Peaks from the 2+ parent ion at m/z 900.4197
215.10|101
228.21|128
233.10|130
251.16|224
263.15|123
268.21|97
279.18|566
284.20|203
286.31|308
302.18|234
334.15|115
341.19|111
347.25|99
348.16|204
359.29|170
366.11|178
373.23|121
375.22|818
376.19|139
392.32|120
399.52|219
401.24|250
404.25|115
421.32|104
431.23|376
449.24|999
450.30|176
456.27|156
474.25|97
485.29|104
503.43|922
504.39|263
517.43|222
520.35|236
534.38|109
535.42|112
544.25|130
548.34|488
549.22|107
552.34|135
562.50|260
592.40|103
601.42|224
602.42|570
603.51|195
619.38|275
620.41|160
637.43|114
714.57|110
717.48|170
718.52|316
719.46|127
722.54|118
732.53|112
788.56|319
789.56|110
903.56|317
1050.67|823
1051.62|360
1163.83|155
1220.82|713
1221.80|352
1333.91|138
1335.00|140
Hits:
#1 YDSTLGIFDADVKPSGD, 0.99
Modified residues: none
Calculated mass: 1798.8261 Da
Error: -0.7 ppm
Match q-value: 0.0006
Precursor neutral mass: 1798.825 Da
Stretches of unproven order: Y1-D2, S3-T4, P14-D17
Labelled peaks:
b4-H2O 449.24
y5 503.43
y10 1050.67
y4 375.22
y12 1220.82
y6 602.42
b2 279.18
y10 M+1 1051.62
y12 M+1 1221.80
y8 788.56
y9 903.56
b6-H2O 619.38
y5 M+1 504.39
b5-H2O 562.50
a2 251.16
y6 M+1 603.51
b4-H2O M+1 450.30
y7 717.48
y11 1163.83
y13 M+1 1335.00
y4 M+1 376.19
y13 1333.91
a5 552.34
a7 722.54
b6 637.43
b7-H2O 732.53
y8 M+1 789.56

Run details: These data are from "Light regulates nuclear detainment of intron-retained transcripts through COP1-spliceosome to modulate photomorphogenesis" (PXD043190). Taxonomy: Arabidopsis thaliana. Conditions of this sample: genotype: DCS4 overexpression (Flag tag); treatment: immunoprecipitation bait DCS4 (Flag tag). Proteins were cut into peptides with trypsin. The mass spectrometer used was Orbitrap Fusion, with HCD as the fragmentation method. The fragment scans are low resolution (about ±0.5 m/z).